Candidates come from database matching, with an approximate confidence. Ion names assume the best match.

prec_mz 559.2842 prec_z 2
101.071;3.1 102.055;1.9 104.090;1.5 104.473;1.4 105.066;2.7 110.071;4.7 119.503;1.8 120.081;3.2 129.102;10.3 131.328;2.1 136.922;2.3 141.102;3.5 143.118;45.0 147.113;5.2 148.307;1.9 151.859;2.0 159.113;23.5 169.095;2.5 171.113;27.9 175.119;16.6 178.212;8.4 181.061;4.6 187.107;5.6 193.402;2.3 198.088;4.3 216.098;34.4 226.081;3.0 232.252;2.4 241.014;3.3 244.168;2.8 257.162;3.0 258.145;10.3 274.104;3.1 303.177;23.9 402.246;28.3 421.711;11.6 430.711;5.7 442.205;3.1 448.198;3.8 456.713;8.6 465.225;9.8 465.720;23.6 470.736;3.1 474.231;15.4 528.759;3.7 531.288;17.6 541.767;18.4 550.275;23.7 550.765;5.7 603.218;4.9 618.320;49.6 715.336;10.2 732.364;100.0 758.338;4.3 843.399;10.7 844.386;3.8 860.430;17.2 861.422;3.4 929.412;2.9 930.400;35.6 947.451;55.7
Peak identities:
m/z 175.119: y(1) +R
m/z 303.177: y(2) +Q
m/z 402.246: y(3) +V
m/z 531.288: y(4) +E
m/z 618.320: y(5) +S
m/z 732.364: y(6) +N
m/z 430.711: y(7)^2 +Q
m/z 947.451: y(8) +S
m/z 474.231: y(8)^2
m/z 171.113: b(2) +GL
m/z 258.145: b(3) +S
m/z 715.336: y(6)-17
m/z 843.399: y(7)-17
m/z 421.711: y(7)-18^2
m/z 465.225: y(8)-18^2
m/z 465.720: y(8)-17^2
m/z 143.118: a(2)
m/z 550.275: precursor-18^2
m/z 550.765: precursor-17^2
m/z 198.088: int SQ-18
m/z 216.098: int SQ
m/z 101.071: imm Q
m/z 102.055: imm E
ID: GLSQNSEVQR
Match confidence: 99%
Modifications: none; Molecular formula: C44H76N16O18; Calculated mass: 1116.5523 Da; Precursor error: +1.3 ppm; Bond coverage: 8 of 9; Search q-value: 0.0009; Observed mass: 1116.554 Da; Specificity: one end was not made by the enzyme

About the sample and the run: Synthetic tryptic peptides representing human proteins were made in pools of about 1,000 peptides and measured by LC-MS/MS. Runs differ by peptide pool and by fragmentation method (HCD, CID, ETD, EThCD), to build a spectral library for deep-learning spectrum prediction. Sample details: run type: standard; material: synthetic tryptic peptide pool. The instrument was Orbitrap Fusion ETD, and the fragmentation method was HCD. Material: synthetic peptides.